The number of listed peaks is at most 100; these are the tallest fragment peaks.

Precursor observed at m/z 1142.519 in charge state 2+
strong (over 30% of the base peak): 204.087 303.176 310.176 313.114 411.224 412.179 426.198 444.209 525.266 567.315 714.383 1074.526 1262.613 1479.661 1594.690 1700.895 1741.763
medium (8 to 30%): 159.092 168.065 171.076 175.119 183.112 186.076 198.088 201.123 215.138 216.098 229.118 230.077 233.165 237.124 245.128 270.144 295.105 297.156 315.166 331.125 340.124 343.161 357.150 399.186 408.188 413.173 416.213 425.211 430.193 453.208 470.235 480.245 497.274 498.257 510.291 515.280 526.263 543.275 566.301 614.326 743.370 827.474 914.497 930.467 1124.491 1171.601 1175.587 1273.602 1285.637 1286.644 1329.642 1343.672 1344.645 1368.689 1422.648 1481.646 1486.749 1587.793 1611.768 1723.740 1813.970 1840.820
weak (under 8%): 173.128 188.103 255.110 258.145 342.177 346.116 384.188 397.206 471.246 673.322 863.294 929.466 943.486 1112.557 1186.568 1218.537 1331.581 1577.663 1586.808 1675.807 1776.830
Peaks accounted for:
y_2 +YK: 310.176
y_3 +T: 411.224
y_4 +V: 510.291
y_5 +G: 567.315
y_6 +F: 714.383
y_7 +I: 827.474
y_8 +S: 914.497
y_9 +C[+57.0215]: 1074.526
y_10 +T: 1175.587
y_11 +S: 1262.613
y_12 +C[+57.0215]: 1422.648
y_13 +G: 1479.661
y_14 +D: 1594.690
y_15 +F: 1741.763
y_16 +V: 1840.820
b_2 +ID: 229.118
b_3 +N: 343.161
b_4 +T: 444.209
b_5 +V: 543.275
y_14-NH3: 1577.663
y_15-H2O: 1723.740
b_4-H2O: 426.198
b_5-H2O: 525.266
b_6-NH3: 673.322
a_2: 201.123
a_3: 315.166
a_4: 416.213
a_5: 515.280
internal NT-CO: 188.103
internal NT-H2O: 198.088
internal NT: 216.098
internal DN: 230.077
internal GVT: 258.145
internal DNT-H2O: 313.114
internal DNT: 331.125
internal DNTV: 430.193
Peptide candidates:
1) IDNTVFDGC[+57.0215]STC[+57.0215]SIFGVTYK	confident
Modifications: carbamidomethylation on C9 and carbamidomethylation on C12; Elemental formula: C99H150N24O34S2; Monoisotopic mass: 2283.0188 Da; Matched intensity: 58%; Bond coverage: 17 of 19; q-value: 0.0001; Source protein: Uncharacterized protein (DPMN_031324, A0A9D4RH80); Measured neutral mass: 2283.023 Da; Stretches of unproven order: I1-D2, Y19-K20
Apparently also in the isolation window: QNNLIITSIDIQSVEPVDQR, 2+, precursor 1141.61. Ions: y_1 175.119, y_2 303.176, b_3 357.150, b_4 470.235, y_5 614.326, y_6 743.370, y_8 929.466, y_11 1285.637, y_14 1586.808

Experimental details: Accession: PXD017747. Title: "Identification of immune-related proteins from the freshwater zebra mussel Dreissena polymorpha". The sample was sourced from Dreissena polymorpha. enzyme=trypsin. Instrument | Q Exactive HF.